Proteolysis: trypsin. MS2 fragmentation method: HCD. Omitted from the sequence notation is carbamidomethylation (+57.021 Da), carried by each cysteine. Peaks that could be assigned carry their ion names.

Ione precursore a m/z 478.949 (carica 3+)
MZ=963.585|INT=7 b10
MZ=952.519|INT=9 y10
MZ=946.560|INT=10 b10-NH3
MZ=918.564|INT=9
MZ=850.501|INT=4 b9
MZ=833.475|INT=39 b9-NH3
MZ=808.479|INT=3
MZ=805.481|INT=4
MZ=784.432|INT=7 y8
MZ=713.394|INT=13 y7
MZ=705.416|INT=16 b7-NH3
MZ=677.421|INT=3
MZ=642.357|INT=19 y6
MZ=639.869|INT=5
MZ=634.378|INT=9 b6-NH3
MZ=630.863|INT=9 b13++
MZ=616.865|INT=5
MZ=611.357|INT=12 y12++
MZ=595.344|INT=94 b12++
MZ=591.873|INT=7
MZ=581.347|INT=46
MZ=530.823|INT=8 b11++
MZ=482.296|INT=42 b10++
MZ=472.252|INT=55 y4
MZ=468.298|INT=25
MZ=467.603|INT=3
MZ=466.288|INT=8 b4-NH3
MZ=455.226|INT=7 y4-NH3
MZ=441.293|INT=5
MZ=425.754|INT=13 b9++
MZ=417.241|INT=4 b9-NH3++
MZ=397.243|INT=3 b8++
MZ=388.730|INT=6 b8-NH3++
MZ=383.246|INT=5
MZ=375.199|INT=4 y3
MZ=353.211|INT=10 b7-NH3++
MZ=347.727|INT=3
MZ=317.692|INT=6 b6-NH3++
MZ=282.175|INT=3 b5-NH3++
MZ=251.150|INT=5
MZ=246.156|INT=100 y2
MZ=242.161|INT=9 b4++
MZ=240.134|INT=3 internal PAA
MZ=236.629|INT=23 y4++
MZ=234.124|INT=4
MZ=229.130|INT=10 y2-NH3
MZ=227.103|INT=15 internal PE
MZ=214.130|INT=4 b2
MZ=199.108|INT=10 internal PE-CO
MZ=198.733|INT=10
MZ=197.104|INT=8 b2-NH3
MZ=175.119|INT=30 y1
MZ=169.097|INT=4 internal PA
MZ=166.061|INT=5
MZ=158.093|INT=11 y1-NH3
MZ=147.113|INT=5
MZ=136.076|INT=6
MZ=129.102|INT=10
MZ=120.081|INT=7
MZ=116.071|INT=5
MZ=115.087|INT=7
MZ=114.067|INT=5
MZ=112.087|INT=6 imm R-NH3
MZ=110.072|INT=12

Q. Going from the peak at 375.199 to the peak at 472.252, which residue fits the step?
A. The difference is 97.053, which corresponds to proline (P), residue mass 97.053.

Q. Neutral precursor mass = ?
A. It is 1433.825 Da, since (m/z − 1.00728) × 3 gives that value.

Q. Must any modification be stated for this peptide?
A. The answer is no.

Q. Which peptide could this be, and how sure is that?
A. GRLRPAAAGLPEAR
Probability correct: 0.99
Could also be: none